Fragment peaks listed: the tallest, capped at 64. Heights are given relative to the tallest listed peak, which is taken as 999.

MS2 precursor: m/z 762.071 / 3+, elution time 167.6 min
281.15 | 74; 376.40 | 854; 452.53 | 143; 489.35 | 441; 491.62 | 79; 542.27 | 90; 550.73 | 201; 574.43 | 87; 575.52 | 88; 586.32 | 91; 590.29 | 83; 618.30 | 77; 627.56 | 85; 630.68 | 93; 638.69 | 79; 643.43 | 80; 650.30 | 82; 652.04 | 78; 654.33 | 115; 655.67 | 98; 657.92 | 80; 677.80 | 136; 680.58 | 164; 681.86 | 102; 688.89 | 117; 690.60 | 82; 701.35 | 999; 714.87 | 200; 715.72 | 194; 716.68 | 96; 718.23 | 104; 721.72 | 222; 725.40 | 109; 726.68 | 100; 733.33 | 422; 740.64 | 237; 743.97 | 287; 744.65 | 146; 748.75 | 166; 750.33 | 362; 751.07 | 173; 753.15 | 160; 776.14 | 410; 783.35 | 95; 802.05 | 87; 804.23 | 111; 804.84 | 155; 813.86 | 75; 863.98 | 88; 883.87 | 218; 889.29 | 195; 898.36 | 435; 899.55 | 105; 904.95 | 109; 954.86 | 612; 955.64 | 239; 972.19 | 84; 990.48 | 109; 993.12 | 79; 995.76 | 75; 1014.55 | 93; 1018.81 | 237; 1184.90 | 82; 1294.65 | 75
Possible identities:
- [TMT6plex]-VEGAFATIM[Oxidation]EWAN[Deamidated]EIK[TMT6plex] - secure
Modifications: a TMT 6/10/11-plex tag on the N-terminus, oxidation on M9, deamidation on N13 and a TMT 6/10/11-plex tag on K16
Formula: C98[13C]8H164N20[15N]2O31S
Explained intensity: 34%
Bond coverage: 7 of 15
From protein: Pyruvate, phosphate dikinase (PPDK, A0SNX6)
Observed mass: 2283.191 Da
Order taken from the database: V1-A4, F5-T7, M9-E10, W11-N13
Ions assigned:
376.40: y1
954.86: b15(2+)
489.35: y2
898.36: b14(2+)
733.33: y4 or b5
776.14: b12(2+) or y11(2+)
1018.81: b8
990.48: y6
586.32: b4
574.43: b9-18(2+)
690.60: y9(2+)
618.30: y3
1294.65: b10

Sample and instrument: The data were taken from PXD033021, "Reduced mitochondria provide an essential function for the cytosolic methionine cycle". Species sampled: Paratrimastix pyriformis. Sample details: material: cells; tmt channels: differential centrifugation subcellular fractions (LOPIT). The protein sample was treated with trypsin for digestion. Fragmentation by CID; spectra measured on Orbitrap Fusion. The fragment scans are low resolution (about ±0.5 m/z).